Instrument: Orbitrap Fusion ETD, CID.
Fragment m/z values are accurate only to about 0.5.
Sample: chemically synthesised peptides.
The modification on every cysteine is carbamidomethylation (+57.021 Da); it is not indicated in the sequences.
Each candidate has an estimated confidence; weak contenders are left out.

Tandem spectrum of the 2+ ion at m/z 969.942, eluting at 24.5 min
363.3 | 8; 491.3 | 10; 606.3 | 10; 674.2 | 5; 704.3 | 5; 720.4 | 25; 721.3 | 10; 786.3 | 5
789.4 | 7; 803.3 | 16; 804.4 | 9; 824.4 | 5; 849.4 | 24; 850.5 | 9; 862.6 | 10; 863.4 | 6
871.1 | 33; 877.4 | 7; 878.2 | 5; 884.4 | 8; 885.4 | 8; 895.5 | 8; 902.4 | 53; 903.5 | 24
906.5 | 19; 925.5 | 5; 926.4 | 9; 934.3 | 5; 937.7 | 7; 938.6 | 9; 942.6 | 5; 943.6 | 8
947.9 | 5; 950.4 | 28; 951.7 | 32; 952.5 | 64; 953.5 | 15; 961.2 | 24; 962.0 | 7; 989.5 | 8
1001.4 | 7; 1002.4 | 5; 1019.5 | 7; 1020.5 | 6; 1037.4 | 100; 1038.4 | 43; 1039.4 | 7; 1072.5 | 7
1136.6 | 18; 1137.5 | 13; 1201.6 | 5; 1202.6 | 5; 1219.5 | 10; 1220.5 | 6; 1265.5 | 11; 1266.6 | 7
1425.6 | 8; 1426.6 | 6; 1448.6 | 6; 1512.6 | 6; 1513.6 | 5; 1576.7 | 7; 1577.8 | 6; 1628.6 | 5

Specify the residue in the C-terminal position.
R = arginine.

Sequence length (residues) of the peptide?
The peptide is 17 residues long.

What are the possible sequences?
{"VVLDSCEVSTENDQSTR": "very high, 99%"}

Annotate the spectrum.
* 363.3 = y3
* 491.3 = y4
* 606.3 = y5
* 674.2 = b6
* 704.3 = y12-18^2
* 720.4 = y6
* 721.3 = y6 iso1
* 786.3 = b7-17
* 803.3 = b7
* 804.4 = b7 iso1
* 849.4 = y7
* 850.5 = y7 iso1
* 871.1 = y15^2
* 884.4 = b8-18
* 902.4 = b8
* 903.5 = b8 iso1
* 950.4 = y8
* 961.2 = precursor-18^2
* 989.5 = b9
* 1019.5 = y9-18
* 1037.4 = y9
* 1038.4 = y9 iso1
* 1072.5 = b10-18
* 1136.6 = y10
* 1137.5 = y10 iso1
* 1201.6 = b11-18
* 1202.6 = b11-18 iso1
* 1219.5 = b11
* 1220.5 = b11 iso1
* 1265.5 = y11
* 1266.6 = y11 iso1
* 1425.6 = y12
* 1426.6 = y12 iso1
* 1448.6 = b13
* 1512.6 = y13
* 1513.6 = y13 iso1
* 1576.7 = b14
* 1577.8 = b14 iso1

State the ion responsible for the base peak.
Peak m/z 1037.4 -> y9: the last 9 residues (STENDQSTR), charge 1+.

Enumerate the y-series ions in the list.
y3, y4, y5, y6, y7, y8, y9, y10, y11, y12, y13 and y15.

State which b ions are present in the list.
b6, b7, b8, b9, b11, b13 and b14.

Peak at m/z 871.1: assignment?
You are looking at y15^2 at m/z 871.1, which corresponds to the last 15 residues (LDSCEVSTENDQSTR), charge 2+.